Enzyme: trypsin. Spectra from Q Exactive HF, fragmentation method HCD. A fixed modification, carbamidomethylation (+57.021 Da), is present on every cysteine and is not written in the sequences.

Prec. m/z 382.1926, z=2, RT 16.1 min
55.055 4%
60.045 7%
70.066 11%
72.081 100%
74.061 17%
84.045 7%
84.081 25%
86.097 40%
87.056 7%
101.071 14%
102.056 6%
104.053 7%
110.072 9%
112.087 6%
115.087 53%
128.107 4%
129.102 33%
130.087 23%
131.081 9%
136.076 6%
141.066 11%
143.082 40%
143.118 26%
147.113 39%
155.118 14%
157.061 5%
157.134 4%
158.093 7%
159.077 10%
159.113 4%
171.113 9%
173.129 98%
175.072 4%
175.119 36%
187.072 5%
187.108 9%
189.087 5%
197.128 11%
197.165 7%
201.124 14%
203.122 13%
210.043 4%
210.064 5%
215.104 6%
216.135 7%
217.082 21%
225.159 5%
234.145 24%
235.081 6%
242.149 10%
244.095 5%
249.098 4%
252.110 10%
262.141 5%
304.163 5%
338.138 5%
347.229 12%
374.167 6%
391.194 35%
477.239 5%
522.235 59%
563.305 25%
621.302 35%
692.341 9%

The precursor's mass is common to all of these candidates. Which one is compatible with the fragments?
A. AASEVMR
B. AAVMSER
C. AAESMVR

Answer: B, AAVMSER.

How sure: very strong
Peaks accounted for: 72.081 immonium V, 522.235 y4, 115.087 a2, 143.082 b2, 175.119 y1, 621.302 y5, 391.194 y3, 242.149 b3, 692.341 y6, 158.093 y1-NH3, 104.053 immonium M, 60.045 immonium S, 84.045 immonium E-H2O, 374.167 y3-NH3, 102.056 immonium E, 112.087 immonium R-NH3, 304.163 y2